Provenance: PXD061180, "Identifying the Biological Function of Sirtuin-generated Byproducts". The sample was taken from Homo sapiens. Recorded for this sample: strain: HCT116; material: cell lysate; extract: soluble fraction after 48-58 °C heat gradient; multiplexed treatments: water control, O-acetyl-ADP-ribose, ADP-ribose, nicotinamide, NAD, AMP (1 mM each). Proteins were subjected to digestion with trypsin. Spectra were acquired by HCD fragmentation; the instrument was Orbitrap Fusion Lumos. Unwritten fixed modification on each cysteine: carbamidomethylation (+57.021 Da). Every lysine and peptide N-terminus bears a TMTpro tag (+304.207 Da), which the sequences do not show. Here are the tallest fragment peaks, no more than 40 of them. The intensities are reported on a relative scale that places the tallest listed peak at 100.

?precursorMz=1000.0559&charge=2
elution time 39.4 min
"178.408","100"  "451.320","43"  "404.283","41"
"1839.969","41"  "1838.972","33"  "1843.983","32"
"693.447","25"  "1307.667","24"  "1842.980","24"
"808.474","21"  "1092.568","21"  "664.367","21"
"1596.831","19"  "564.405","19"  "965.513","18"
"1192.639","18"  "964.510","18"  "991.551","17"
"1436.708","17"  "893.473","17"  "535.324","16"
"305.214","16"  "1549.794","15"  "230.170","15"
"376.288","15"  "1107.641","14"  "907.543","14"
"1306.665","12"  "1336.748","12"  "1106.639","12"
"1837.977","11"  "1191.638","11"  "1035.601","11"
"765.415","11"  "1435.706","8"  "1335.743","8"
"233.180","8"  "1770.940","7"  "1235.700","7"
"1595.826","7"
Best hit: VMETQAQVDELK, probability 99%
Formula: C74[13C]14H149N17[15N]4O28S | Monoisotopic mass: 1998.0953 Da | Matched intensity: 53% | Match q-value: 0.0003 | Protein match: Vesicle-associated membrane protein 7 (VAMP7, P51809) | Protein's organism: Homo sapiens | Measured neutral mass: 1998.097 Da
Peak annotations: 451.32 (y1); 404.28 (b1); 693.45 (y3); 808.47 (y4); 1092.57 (b7); 664.37 (b3); 564.41 (y2); 965.51 (b6+i); 964.51 (b6); 991.55 (p-NH3^2); 893.47 (b5); 535.32 (b2); 305.21 (intact tag); 376.29 (a1); 1107.64 (y7+i); 907.54 (y5); 1306.67 (b9); 1336.75 (y9+i); 1106.64 (y7); 1191.64 (b8); 1035.60 (y6); 765.42 (b4); 1435.71 (b10); 1335.74 (y9); 1595.83 (y11)